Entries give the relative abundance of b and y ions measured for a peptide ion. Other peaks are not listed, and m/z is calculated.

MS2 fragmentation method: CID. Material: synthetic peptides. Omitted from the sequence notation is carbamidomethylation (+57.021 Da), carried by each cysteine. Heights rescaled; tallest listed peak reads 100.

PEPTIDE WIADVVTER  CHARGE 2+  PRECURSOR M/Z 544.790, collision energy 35
175.119:2% <y1>,
300.171:23% <b2>,
304.162:2% <y2>,
371.208:5% <b3>,
405.209:12% <y3>,
486.235:6% <b4>,
504.278:24% <y4>,
585.303:6% <b5>,
603.346:7% <y5>,
684.372:3% <b6>,
718.373:14% <y6>,
789.410:100% <y7>,
902.494:3% <y8>

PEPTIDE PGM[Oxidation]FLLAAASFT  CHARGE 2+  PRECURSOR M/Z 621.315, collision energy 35
267.134:11% <y2>,
354.166:21% <y3>,
425.203:50% <y4>,
449.185:7% <b4>,
496.240:64% <y5>,
562.269:89% <b5>,
567.277:68% <y6>,
675.353:79% <b6>,
680.361:25% <y7>,
746.391:89% <b7>,
793.445:7% <y8>,
817.428:100% <b8>,
888.465:75% <b9>,
975.497:14% <b10>,
1122.565:11% <b11>

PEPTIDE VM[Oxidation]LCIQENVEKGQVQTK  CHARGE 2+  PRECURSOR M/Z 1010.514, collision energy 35
360.195:9% <b3>,
376.219:20% <y3>,
475.287:33% <y4>,
508.790:2% <y9^2>,
520.226:15% <b4>,
603.346:11% <y5>,
630.333:3% <y11^2>,
633.310:15% <b5>,
660.367:100% <y6>,
680.834:1% <b11^2>,
694.362:5% <y12^2>,
709.344:3% <b12^2>,
750.904:38% <y13^2>,
761.368:20% <b6>,
773.374:9% <b13^2>,
788.462:68% <y7>,
822.908:8% <b14^2>,
830.920:27% <y14^2>,
886.937:68% <b15^2>,
890.411:20% <b7>,
917.505:78% <y8>,
937.461:17% <b16^2>,
960.979:39% <y16^2>,
1016.573:12% <y9>,
1103.522:32% <b9>,
1130.616:92% <y10>,
1232.565:27% <b10>,
1259.659:66% <y11>,
1360.660:12% <b11>,
1387.718:59% <y12>,
1417.681:10% <b12>,
1500.802:25% <y13>,
1545.740:24% <b13>,
1644.808:33% <b14>,
1660.832:9% <y14>,
1772.867:11% <b15>,
1773.916:16% <y15>

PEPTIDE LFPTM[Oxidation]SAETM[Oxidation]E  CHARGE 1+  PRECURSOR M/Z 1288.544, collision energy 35
606.296:2% <b5>,
683.255:2% <y6>,
764.365:4% <b7>,
830.291:4% <y7>,
893.407:10% <b8>,
931.338:1% <y8>,
994.455:8% <b9>,
1028.391:100% <y9>,
1141.490:19% <b10>,
1175.459:2% <y10>

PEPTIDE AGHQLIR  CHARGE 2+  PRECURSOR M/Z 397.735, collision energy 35
175.119:10% <y1>,
266.125:15% <b3>,
288.203:6% <y2>,
333.706:100% <y5^2>,
362.217:19% <y6^2>,
401.287:3% <y3>,
507.267:5% <b5>,
529.346:29% <y4>,
620.352:6% <b6>,
666.405:2% <y5>

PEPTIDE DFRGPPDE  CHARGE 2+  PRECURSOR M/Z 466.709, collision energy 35
148.060:20% <y1>,
263.103:11% <b2>,
287.143:15% <b5^2>,
335.669:25% <b6^2>,
360.140:20% <y3>,
393.182:47% <b7^2>,
409.196:11% <y7^2>,
419.204:37% <b3>,
457.193:100% <y4>,
476.225:18% <b4>,
514.214:29% <y5>,
573.278:32% <b5>,
670.331:29% <b6>,
785.358:56% <b7>

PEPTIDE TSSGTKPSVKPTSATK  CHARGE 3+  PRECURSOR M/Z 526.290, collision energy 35
189.087:9% <b2>,
248.160:1% <y2>,
302.669:13% <y6^2>,
366.716:5% <y7^2>,
406.230:2% <y4>,
416.250:3% <y8^2>,
434.188:2% <b5>,
487.269:10% <b10^2>,
507.277:3% <y5>,
508.293:32% <y10^2>,
562.283:2% <b6>,
572.340:4% <y11^2>,
586.320:6% <b12^2>,
604.330:65% <y6>,
622.864:5% <y12^2>,
651.375:28% <y13^2>,
665.354:2% <b14^2>,
694.891:100% <y14^2>,
715.878:6% <b15^2>,
732.425:4% <y7>,
738.407:21% <y15^2>,
746.368:1% <b8>,
845.436:12% <b9>,
973.531:4% <b10>,
1015.578:9% <y10>

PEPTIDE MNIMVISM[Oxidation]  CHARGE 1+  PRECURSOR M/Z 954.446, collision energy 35
359.175:11% <b3>,
366.169:4% <y3>,
465.238:11% <y4>,
490.215:5% <b4>,
589.284:68% <b5>,
596.278:12% <y5>,
702.368:100% <b6>,
709.362:8% <y6>,
789.400:42% <b7>,
823.405:4% <y7>